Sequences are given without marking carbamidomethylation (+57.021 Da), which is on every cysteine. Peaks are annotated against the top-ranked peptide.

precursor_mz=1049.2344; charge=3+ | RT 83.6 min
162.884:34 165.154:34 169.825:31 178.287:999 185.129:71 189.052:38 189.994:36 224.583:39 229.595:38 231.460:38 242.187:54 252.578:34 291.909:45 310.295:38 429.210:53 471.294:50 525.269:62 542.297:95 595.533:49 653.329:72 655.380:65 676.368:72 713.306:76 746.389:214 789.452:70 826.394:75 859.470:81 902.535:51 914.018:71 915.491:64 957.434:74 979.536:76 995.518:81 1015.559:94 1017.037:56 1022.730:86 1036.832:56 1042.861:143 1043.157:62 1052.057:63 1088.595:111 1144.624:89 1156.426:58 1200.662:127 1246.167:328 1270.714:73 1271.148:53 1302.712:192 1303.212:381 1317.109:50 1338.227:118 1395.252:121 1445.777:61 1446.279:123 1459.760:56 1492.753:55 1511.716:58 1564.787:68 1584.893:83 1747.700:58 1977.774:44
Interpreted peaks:
471.294  y4
746.389  y6 +GW(+31.99)
859.470  y7 +L
1584.893  y14
914.018  y17²⁺ +GGK
979.536  y18²⁺ +M
1088.595  y20²⁺ +FA
1246.167  y23²⁺ +SDI
1302.712  y24²⁺ +I
1338.227  y25²⁺ +A
1395.252  y26²⁺ +N
1445.777  y27²⁺ +T
185.129  b2 +IA
542.297  b6
655.380  b7 +I
995.518  b20²⁺
1052.057  b21²⁺ +I
1200.662  b24²⁺ +AIL
1270.714  y24-CH4SO²⁺
525.269  b6-NH3
1303.212  y24²⁺ iso1
1446.279  y27²⁺ iso1
Potential peptides: {"IAATNAISDIFAMGGKPIM(+15.99)AIAILGW(+31.99)PINK": "good"}
Modified residues: oxidation on M19 and dioxidation on W26
Calculated monoisotopic mass: 3144.6715 Da
Precursor error: +3.1 ppm
Intensity explained: 45%
Bond coverage: 15 of 29
Precursor neutral mass: 3144.681 Da
Order not fixed by the main ion series: I1-A2, S8-I10, F11-A12, G14-K16, P17-A20, A22-I23, G25-W26, P27-K30

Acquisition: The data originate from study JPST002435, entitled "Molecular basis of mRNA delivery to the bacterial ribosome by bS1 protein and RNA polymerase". Species: Escherichia coli. Sample conditions: fraction: peptide SEC fraction 6. Digested with trypsin. For these measurements the instrument was Orbitrap Fusion Lumos and fragmentation was done by HCD.